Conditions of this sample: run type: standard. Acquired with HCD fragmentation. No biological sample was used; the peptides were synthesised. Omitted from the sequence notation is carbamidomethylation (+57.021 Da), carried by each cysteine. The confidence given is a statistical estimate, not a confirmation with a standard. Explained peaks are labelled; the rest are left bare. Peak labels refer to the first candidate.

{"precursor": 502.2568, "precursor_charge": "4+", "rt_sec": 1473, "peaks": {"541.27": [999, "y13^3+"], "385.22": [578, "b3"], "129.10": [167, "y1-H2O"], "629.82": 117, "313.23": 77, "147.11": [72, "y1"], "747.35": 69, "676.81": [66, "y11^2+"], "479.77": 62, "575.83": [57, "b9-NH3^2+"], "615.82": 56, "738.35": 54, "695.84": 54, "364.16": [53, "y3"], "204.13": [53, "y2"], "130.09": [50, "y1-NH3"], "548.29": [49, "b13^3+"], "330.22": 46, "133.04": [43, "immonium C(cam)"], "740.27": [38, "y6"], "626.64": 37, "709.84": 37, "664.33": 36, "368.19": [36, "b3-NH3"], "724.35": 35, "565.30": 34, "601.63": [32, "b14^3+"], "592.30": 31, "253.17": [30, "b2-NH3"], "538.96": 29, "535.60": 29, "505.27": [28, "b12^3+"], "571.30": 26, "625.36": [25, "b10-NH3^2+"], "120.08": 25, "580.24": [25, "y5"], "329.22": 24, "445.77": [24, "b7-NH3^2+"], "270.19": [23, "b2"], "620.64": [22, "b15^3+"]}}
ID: RIDLRPRPYVCSECGK
Estimated confidence: near certain
Modifications: only the fixed ones
Share of listed intensity explained: 74%
Observed mass: 2004.998 Da